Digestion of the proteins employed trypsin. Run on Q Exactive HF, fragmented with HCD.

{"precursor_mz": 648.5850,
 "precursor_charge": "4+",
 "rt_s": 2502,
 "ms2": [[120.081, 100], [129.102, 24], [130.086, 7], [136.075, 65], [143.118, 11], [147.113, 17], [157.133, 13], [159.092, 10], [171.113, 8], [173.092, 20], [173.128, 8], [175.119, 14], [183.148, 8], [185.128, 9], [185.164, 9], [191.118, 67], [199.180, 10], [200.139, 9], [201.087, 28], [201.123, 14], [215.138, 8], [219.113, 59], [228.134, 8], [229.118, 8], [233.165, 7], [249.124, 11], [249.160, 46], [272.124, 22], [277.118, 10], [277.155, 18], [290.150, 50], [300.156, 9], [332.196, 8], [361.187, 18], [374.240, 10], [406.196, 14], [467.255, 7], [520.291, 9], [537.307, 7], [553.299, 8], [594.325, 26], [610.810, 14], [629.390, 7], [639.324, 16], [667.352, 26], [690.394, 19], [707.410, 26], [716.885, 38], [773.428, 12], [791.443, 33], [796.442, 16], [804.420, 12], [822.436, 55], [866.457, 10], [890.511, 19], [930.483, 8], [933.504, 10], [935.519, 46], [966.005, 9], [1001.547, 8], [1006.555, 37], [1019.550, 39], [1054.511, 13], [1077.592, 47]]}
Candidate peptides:
1. AEALFEAGADAIVIDTAHGHSAGVLR [99%]
Modifications: none
Precursor error: -1.2 ppm
Intensity explained: 28%
Backbone bonds with an ion: 13 of 25
Neutral mass: 2590.311 Da
Order taken from the database: A1-E2, L4-E6, G8-A9, D10-A11, T16-A17, G19-L25
Annotation: 175.119 y1, 796.442 y8, 933.504 y9, 467.255 y9^2, 553.299 y11^2, 610.810 y12^2, 667.352 y13^2, 716.885 y14^2, 773.428 y15^2, 866.457 y17^2, 930.483 y19^2, 966.005 y20^2, 201.087 b2, 272.124 b3, 173.092 a2, 228.134 int AGV, 300.156 int DAI, 332.196 int ALF, 120.081 F immonium